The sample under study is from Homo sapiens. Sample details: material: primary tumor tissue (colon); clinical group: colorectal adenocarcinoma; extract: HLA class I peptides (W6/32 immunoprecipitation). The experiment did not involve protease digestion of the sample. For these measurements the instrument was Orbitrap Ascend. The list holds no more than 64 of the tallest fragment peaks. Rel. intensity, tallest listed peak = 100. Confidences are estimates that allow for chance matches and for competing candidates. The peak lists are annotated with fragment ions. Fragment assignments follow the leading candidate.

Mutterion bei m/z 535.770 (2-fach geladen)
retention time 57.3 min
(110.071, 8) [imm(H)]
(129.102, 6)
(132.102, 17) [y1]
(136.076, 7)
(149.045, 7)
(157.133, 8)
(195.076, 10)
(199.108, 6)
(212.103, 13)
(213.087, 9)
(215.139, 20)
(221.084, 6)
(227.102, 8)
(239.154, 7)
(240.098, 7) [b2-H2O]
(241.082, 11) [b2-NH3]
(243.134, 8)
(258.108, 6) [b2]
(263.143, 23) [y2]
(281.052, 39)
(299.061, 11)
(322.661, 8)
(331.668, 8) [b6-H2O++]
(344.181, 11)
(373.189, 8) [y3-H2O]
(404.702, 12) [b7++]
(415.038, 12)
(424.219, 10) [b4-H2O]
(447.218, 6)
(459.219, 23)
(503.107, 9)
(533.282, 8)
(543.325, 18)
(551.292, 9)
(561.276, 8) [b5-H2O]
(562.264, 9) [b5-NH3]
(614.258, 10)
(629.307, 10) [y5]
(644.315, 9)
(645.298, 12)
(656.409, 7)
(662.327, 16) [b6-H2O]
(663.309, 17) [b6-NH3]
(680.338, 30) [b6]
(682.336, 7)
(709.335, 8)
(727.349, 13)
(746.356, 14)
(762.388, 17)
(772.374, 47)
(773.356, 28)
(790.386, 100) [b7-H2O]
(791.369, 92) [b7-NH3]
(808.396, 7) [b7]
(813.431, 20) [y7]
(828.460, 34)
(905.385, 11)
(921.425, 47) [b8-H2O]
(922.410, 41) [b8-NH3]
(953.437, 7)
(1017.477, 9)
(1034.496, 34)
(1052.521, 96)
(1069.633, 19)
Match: QEALHTQML, 0.99
Mods: none
Theoretical neutral mass: 1069.5226 Da
Source protein: Talin-1 (TLN1, Q9Y490)
Neutral mass: 1069.525 Da